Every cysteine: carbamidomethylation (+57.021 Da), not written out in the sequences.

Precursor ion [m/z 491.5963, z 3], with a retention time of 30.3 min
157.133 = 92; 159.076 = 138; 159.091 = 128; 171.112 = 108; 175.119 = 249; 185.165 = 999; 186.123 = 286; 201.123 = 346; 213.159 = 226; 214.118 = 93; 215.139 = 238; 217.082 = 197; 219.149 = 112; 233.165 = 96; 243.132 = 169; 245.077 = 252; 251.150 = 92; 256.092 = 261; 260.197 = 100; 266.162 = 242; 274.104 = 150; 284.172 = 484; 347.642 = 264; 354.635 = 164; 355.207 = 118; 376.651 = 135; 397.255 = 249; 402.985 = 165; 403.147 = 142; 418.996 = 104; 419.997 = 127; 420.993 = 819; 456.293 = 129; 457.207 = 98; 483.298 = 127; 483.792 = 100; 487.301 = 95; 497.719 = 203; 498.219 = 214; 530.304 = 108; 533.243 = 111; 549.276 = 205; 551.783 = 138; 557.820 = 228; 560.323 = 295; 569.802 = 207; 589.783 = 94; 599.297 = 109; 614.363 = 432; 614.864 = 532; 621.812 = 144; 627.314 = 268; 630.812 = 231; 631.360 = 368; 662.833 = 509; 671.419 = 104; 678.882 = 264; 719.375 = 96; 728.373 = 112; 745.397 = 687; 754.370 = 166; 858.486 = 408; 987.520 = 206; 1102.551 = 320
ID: VLGTDELNAYLHK
Chance of being right: 0.99
Molecular formula: C66H105N17O21
Calculated mass: 1471.7671 Da
Precursor mass error: -0.0 ppm
Bond coverage: 9 of 12
Neutral mass: 1471.767 Da
Residues whose order the peaks leave open: V1-L2, G3-T4, H12-K13
Explained peaks:
284.172,y2
397.255,y3
560.323,y4
631.360,y5
745.397,y6
858.486,y7
987.520,y8
1102.551,y9
551.783,y9 2+
630.812,y11 2+
213.159,b2
728.373,b7
266.162,y2-H2O
621.812,y11-H2O 2+
185.165,a2
256.092,int. GTD-H2O
274.104,int. GTD
403.147,int. GTDE

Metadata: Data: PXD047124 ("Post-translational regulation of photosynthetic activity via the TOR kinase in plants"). Species of origin: Nicotiana benthamiana. Sample details: material: leaf. The enzyme used for digestion was trypsin. The instrument in this experiment was Q Exactive; ions were fragmented by HCD.